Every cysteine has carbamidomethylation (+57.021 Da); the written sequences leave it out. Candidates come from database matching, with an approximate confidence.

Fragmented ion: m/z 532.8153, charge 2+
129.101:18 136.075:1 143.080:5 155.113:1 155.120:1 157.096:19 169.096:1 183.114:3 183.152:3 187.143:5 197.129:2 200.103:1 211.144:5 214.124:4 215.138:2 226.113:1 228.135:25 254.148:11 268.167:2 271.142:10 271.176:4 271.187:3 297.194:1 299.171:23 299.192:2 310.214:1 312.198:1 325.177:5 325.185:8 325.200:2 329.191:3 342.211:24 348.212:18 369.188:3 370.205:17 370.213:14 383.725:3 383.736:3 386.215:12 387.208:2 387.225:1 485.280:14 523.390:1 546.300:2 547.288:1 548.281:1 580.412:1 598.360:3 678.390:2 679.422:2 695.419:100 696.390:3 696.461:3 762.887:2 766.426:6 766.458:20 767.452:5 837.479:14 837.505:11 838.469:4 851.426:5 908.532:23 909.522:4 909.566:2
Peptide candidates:
* GVAAAPLVGPGR 99%
Mods: none | Matched intensity: 76% | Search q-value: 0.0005 | Precursor neutral mass: 1063.616 Da | Residues whose order the peaks leave open: G1-V2, P10-R12
Fragment matches:
129.101 18 a2
136.075 1 ?
143.080 5 int AA
155.113 1 ?
155.120 1 ?
157.096 19 b2
169.096 1 int AP
183.114 3 ?
183.152 3 int PL-CO
187.143 5 ?
197.129 2 ?
200.103 1 ?
211.144 5 int PL
214.124 4 ?
215.138 2 ?
226.113 1 ?
228.135 25 b3
254.148 11 int VGP
268.167 2 ?
271.142 10 ?
271.176 4 a4
271.187 3 ?
297.194 1 ?
299.171 23 b4
299.192 2 ?
310.214 1 int PLV
312.198 1 ?
325.177 5 ?
325.185 8 ?
325.200 2 ?
329.191 3 y3
342.211 24 a5
348.212 18 y7^2
369.188 3 y4-NH3
370.205 17 b5
370.213 14 ?
383.725 3 ?
383.736 3 y8^2
386.215 12 y4
387.208 2 ?
387.225 1 y4 isotope
485.280 14 y5
523.390 1 ?
546.300 2 ?
547.288 1 ?
548.281 1 ?
580.412 1 ?
598.360 3 y6
678.390 2 y7-NH3
679.422 2 b8
695.419 100 y7
696.390 3 ?
696.461 3 ?
762.887 2 ?
766.426 6 ?
766.458 20 y8
767.452 5 y8 isotope
837.479 14 ?
837.505 11 y9
838.469 4 ?
851.426 5 ?
908.532 23 y10
909.522 4 y10 isotope
909.566 2 ?

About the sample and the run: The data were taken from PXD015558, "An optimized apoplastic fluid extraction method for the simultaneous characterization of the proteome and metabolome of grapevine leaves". The sample analysed here came from Vitis vinifera. The study optimises a vacuum-infiltration-centrifugation method to extract apoplastic fluid from grapevine leaves for simultaneous proteome and metabolome profiling. Two cultivars, Trincadeira and Regent, were sampled from clonal plants. Proteins were fractionated by 1D gel and digested in-gel. Sample conditions: material: leaf apoplastic fluid; extract: apoplastic proteins, methanol/ammonium acetate precipitated, in-gel trypsin digest. For digestion, trypsin was used. MS/MS acquired on TripleTOF 6600.